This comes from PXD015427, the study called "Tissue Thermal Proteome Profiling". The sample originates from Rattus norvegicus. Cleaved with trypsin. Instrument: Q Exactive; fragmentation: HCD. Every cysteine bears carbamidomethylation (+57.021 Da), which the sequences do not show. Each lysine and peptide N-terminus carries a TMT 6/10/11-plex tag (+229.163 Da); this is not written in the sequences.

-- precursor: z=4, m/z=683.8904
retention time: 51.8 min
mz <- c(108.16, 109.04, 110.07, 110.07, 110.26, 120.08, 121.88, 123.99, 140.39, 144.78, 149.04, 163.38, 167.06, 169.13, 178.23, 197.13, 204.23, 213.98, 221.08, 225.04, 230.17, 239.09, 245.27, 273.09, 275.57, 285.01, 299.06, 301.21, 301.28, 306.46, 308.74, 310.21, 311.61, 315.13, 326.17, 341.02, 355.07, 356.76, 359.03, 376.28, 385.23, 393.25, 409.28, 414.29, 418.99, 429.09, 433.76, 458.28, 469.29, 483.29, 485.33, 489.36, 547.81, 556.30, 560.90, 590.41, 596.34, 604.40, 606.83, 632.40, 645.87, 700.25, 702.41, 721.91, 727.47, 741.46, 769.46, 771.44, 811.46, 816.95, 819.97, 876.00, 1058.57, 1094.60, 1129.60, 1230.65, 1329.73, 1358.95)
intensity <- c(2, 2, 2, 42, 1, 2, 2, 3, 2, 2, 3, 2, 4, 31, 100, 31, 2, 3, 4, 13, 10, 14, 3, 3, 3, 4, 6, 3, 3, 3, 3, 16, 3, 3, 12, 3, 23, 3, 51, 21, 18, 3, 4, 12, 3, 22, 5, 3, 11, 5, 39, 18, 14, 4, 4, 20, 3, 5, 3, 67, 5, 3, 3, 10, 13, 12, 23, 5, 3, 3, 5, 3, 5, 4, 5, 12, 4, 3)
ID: ALAFHPVEPVLVTASEDHTLK, near certain, 99%
Modified residues: only the fixed ones
Chemical formula: C120[13C]8H204N28[15N]2O35
Precursor mass error: +0.4 ppm
Matched intensity: 59%
Bond coverage: 18 of 20
Protein's organism: Rattus norvegicus
Marked peaks: H immonium at 110.07, F immonium at 120.08, int(PV-CO) at 169.13, int(PV) at 197.13, tag ion at 230.17, b1 at 301.21, int(PVL) at 310.21, int(PVE) at 326.17, y1 at 376.28, b5++ at 385.23, int(PVLV) at 409.28, b2 at 414.29, b6++ at 433.76, b7++ at 483.29, b3 at 485.33, y2 at 489.36, b8++ at 547.81, y8-H2O++ at 556.30, y3 at 590.41, b9++ at 596.34, a4 at 604.40, y9-H2O++ at 606.83, b4 at 632.40, b10++ at 645.87, b11++ at 702.41, y11++ at 721.91, y4 at 727.47, a5 at 741.46, b5 at 769.46, y12++ at 771.44, y13++ at 819.97, y7 at 1058.57, b8 at 1094.60, y8 at 1129.60, y9 at 1230.65, y10 at 1329.73